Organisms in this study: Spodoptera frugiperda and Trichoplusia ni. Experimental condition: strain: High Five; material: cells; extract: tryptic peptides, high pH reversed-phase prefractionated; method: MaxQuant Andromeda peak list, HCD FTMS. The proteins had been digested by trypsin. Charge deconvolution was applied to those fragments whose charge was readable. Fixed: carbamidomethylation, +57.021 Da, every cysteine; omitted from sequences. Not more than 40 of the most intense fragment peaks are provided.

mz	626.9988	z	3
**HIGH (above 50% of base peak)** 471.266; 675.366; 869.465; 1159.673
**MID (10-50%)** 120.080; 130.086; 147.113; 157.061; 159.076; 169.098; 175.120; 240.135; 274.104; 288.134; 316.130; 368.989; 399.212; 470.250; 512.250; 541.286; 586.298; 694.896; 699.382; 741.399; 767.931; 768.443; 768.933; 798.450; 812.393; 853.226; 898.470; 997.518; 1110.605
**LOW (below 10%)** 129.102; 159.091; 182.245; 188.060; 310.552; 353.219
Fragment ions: y(8) = 869.465 | y(13)^2 = 675.366 | y(9) = 997.518 | y(1) = 175.120 | y(7) = 741.399 | int PAA = 240.135 | y(5) = 541.286 | a(2) = 288.134 | y(4) = 470.250 | y(10) = 1110.605 | b(2) = 316.130 | b(4)-18 = 512.250 | y(3) = 399.212 | int PAAL = 353.219 | Imm-W = 159.091
Interpretation: EWLTPAALQQSLAAHSR, 0.99
Modified residues: none
Calculated mass: 1877.9748 Da
Precursor error: -0.1 ppm
Explained intensity: 42%
Bonds covered: 10 of 16
Precursor neutral mass: 1877.975 Da
Residues the ladder does not order: E1-W2, L3-T4, P5-A7, S11-L12, H15-S16